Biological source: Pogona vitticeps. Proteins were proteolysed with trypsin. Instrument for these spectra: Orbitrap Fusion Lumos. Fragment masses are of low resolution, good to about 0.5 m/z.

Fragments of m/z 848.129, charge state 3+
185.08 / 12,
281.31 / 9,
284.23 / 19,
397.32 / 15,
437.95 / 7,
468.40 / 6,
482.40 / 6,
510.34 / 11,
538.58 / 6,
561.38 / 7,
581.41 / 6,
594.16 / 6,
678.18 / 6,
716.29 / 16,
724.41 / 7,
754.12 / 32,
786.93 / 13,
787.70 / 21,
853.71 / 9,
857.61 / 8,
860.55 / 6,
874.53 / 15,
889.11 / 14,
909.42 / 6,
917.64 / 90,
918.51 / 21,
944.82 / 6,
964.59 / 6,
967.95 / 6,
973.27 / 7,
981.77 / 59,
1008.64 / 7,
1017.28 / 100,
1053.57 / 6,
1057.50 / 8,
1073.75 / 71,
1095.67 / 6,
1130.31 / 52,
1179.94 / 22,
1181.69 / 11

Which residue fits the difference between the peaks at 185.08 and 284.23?
Subtraction gives 99.15, which matches the residue mass of valine (V) (99.07).

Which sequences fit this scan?
ALVILAKGAEEMETVIPTDVMRR
Confidence in the match: 0.99

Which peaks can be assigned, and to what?
185.08 b2
281.31 y4²⁺
284.23 b3
397.32 b4
437.95 y7²⁺
482.40 a5
510.34 b5
561.38 y4
581.41 b6
716.29 y19³⁺
724.41 y12²⁺
754.12 y20³⁺
786.93 y21³⁺
853.71 y14²⁺
874.53 y7
889.11 y15²⁺
917.64 y16²⁺
981.77 y17²⁺
1017.28 y18²⁺
1073.75 y19²⁺
1095.67 b11
1130.31 y20²⁺
1179.94 y21²⁺

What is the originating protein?
protein deglycase (PARK7, A0A6J0U6X8), residues 6 to 28.